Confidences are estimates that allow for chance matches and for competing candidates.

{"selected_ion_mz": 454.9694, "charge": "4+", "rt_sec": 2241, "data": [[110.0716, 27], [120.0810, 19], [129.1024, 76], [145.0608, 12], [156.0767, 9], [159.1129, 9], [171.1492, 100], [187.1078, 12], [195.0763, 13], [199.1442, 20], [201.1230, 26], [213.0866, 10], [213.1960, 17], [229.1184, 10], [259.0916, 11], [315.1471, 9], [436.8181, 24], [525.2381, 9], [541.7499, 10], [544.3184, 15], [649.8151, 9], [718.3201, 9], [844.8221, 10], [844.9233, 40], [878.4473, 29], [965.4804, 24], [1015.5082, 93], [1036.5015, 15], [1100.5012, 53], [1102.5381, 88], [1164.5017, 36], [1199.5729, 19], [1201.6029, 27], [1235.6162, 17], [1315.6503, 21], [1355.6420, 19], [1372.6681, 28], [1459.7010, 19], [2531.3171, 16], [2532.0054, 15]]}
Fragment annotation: 156.0767 [y(1) +H]; 1015.5082 [y(8)]; 1102.5381 [y(9) +S]; 1201.6029 [y(10) +V]; 1315.6503 [y(11) +N]; 1372.6681 [y(12) +G]; 1459.7010 [y(13) +S]; 259.0916 [b(2) +EE]; 649.8151 [y(11)-NH3^2]; 1355.6420 [y(12)-NH3]; 110.0716 [imm H]
Hits: {"EEVSGNVSPGTRREYH": "very high"}
Mods: none
Monoisotopic mass: 1815.8500 Da
Precursor error: -0.8 ppm
Cleavages seen: 8 of 15
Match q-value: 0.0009
Measured neutral mass: 1815.848 Da
Order not shown by the fragments: P9-Y15

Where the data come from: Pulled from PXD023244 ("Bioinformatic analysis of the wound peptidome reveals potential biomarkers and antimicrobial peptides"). The sample was obtained from Homo sapiens. The sample: material: wound fluid; method: Q Exactive HF-X, label free, data-dependent acquisition. Peptides analyzed as is, no protease digest.